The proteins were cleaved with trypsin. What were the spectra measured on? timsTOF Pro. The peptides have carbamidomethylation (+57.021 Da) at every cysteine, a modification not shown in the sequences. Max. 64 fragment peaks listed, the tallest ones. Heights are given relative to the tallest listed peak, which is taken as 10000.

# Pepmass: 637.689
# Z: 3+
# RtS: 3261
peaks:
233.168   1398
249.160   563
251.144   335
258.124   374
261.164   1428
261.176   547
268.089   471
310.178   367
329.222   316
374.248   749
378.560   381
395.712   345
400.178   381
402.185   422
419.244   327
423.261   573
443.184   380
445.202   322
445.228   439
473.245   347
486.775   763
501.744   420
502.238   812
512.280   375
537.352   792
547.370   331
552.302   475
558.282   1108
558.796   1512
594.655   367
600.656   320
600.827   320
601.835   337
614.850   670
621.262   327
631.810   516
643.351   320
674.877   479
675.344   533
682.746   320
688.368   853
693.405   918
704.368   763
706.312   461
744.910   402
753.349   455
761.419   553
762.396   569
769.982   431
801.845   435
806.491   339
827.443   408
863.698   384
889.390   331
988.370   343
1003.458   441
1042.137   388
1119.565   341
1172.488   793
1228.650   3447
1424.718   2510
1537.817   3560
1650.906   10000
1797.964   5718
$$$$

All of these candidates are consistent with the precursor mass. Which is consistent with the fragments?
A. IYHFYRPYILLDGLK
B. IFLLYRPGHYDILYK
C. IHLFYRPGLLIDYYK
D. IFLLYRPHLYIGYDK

Candidate B. Totals of matched b and y ions: 1 for A, 11 for B, 3 for C and 7 for D.

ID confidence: confident, 99%
Assignments: 310.178: y2+, 423.261: y3+, 1424.718: y11+, 1537.817: y12+, 1650.906: y13+, 1797.964: y14+, 261.164: b2+, 374.248: b3+, 806.491: b6+, 688.368: b11++, 744.910: b12++, 704.368: y11-NH3++, 233.168: a2+